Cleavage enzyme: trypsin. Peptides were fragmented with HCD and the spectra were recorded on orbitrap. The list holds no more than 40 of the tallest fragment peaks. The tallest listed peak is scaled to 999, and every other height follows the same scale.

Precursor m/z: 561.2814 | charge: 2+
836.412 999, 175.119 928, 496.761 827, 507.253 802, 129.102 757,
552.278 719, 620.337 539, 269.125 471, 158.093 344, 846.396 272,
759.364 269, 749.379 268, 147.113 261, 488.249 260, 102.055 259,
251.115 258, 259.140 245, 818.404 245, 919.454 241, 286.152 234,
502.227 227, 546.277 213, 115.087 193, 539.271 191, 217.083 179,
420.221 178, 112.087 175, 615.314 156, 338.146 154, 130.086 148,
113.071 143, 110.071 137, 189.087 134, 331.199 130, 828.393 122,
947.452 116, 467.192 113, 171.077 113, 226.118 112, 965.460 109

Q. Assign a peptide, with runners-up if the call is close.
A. ERSEISGSTR
Confidence: 0.99

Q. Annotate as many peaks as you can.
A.
102.055 a1
112.087 imm. R-17
158.093 y1-17
171.077 int ST-18
175.119 y1
189.087 int ST
217.083 int SE
259.140 y2-17
269.125 b2-17
286.152 b2
420.221 y4
488.249 y9-17^2
496.761 y9^2
502.227 b4
507.253 y5
552.278 precursor-18^2
615.314 b5
620.337 y6
749.379 y7
759.364 b7
818.404 y8-18
828.393 b8-18
836.412 y8
846.396 b8
919.454 a9
947.452 b9